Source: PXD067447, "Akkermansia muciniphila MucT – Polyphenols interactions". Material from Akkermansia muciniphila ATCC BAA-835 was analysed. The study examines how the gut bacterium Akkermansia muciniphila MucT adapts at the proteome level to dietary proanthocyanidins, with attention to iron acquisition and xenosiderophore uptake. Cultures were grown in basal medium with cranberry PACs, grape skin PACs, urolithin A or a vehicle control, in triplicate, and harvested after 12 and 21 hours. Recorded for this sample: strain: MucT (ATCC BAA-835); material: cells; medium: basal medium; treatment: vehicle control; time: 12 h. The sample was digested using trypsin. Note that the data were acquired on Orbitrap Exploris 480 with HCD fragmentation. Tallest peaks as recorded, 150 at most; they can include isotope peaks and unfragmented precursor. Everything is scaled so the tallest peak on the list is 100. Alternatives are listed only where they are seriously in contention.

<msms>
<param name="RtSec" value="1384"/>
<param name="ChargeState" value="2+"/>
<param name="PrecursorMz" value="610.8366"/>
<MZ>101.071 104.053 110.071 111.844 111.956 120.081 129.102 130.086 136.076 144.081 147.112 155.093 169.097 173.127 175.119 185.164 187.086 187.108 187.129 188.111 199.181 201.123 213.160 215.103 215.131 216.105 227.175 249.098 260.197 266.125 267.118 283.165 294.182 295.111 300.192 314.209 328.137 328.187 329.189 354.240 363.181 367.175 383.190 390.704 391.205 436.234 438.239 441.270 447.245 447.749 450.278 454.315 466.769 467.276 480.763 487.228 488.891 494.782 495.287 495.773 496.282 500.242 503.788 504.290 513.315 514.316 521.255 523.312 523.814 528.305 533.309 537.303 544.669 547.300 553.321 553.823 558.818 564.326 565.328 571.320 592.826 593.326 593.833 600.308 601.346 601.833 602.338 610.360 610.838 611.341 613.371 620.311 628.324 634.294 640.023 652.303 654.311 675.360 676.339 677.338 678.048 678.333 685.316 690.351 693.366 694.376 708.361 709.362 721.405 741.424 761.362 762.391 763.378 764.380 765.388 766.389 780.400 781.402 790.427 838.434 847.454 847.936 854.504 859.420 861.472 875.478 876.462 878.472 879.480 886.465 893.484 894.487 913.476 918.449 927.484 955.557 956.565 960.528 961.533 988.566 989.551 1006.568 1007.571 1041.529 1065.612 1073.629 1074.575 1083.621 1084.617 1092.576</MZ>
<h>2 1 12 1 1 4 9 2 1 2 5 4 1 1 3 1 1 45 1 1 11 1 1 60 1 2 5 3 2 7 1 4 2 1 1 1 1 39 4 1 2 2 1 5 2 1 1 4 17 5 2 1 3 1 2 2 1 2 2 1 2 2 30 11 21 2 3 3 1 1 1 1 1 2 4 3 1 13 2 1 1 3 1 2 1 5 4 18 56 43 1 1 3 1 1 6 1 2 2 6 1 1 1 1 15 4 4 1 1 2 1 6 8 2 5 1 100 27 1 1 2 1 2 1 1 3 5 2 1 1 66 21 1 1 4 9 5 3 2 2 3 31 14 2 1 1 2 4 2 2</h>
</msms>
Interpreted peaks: immonium F = 120.08 | y1-H2O = 129.10 | y1-NH3 = 130.09 | y1 = 147.11 | internal LS-CO = 173.13 | internal VL-CO = 185.16 | a2 = 187.11 | a2 isotope = 188.11 | internal LL-CO = 199.18 | internal LS = 201.12 | internal VL = 213.16 | b2 = 215.10 | b2 isotope = 216.11 | internal LL = 227.18 | y2 = 294.18 | a3 = 300.19 | internal LLS = 314.21 | b3 = 328.19 | b3 isotope = 329.19 | y6^2 = 390.70 | y6^2 isotope = 391.21 | y7-H2O^2 = 438.24 | b4 = 441.27 | y7^2 = 447.25 | y7^2 isotope = 447.75 | y3 = 450.28 | internal SENR = 487.23 | y8-H2O^2 = 494.78 | y8-H2O^2 isotope = 495.29 | y8^2 = 503.79 | y8^2 isotope = 504.29 | b5 = 528.31 | y4-NH3 = 547.30 | y9^2 = 553.32 | y9^2 isotope = 553.82 | y4 = 564.33 | y4 isotope = 565.33 | precursor-H2O^2 = 601.83 | precursor-H2O^2 isotope = 602.34 | precursor^2 = 610.84 | precursor^2 isotope = 611.34 | y5-H2O = 675.36 | y5-NH3 = 676.34 | y5 = 693.37 | y6-H2O = 762.39 | y6-NH3 = 763.38 | y6-NH3 isotope = 764.38 | y6 = 780.40 | y6 isotope = 781.40 | y7-H2O = 875.48 | y7-NH3 = 876.46 | y7 = 893.48 | y7 isotope = 894.49 | b8 = 927.48 | y8-H2O = 988.57 | y8-NH3 = 989.55 | y8 = 1006.57 | y8 isotope = 1007.57
Peptide: DVLLSENRFK - 0.99
Modifications: none; Precursor mass error: +2.1 ppm; Bonds covered: 9 of 9; Protein match: Pyruvate flavodoxin/ferredoxin oxidoreductase domain protein (Amuc_0799, B2UQ98); Protein positions: 1142-1151; Precursor neutral mass: 1219.659 Da; Stretches of unproven order: none
Probably mixed in: HQTLIDPLQR, 2+, precursor 610.84. Ions: y1 = 175.12 | b2 = 266.13 | b3 = 367.18 | y4 = 513.32 | y6 = 741.42 | y7 = 854.50 | y8 = 955.56 | y9 = 1083.62